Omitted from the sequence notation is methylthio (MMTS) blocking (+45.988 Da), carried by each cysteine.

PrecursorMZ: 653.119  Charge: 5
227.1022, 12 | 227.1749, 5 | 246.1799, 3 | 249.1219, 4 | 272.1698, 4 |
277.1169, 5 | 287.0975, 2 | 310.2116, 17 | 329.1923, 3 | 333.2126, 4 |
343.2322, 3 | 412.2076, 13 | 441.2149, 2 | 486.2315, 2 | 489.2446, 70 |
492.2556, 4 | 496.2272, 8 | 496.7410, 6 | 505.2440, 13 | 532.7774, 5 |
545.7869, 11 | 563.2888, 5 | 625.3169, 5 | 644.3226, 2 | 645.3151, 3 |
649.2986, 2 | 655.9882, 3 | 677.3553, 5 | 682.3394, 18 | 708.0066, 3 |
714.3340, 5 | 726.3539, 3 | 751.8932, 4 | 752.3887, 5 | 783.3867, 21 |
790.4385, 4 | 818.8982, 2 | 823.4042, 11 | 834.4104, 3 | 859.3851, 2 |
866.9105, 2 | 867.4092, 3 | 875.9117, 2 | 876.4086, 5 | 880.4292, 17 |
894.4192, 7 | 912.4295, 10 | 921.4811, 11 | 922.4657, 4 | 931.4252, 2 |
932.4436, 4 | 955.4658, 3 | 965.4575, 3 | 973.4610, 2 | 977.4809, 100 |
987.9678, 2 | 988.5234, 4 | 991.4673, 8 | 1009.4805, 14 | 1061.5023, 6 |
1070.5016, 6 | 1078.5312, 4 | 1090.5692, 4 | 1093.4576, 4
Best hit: ETAEQFKHQHGDKVDIFEIPETGEYSVK
Estimated probability: 0.90
Alternative assignments: none close
Elemental formula: C145H217N37O49; Source protein: Fatty acid synthase subunit alpha (FAS2, P19097); Location: 1139-1166; Taxon: Saccharomyces cerevisiae; Order taken from the database: E1-H8, Q9-D15, F17-E18, E24-Y25, V27-K28
Assignments:
* 246.18 = y2
* 333.21 = y3
* 486.23 = b8++
* 505.24 = y9++
* 625.32 = y5
* 682.34 = y6
* 783.39 = y7
* 866.91 = b15-H2O++
* 867.41 = b15-H2O++ 13C
* 875.91 = b15++
* 894.42 = y8-H2O
* 912.43 = y8
* 932.44 = b16++
* 991.47 = y9-H2O
* 1009.48 = y9
* 1061.50 = b18-H2O++
* 1070.50 = b18++

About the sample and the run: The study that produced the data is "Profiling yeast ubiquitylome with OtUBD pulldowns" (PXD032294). Taxon: Saccharomyces cerevisiae. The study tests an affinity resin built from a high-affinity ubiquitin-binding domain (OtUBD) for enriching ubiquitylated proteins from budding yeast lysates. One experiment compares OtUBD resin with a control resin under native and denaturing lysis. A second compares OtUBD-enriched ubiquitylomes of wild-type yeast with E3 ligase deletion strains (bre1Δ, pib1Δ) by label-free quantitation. enzyme=trypsin. The instrument in this experiment was Q Exactive.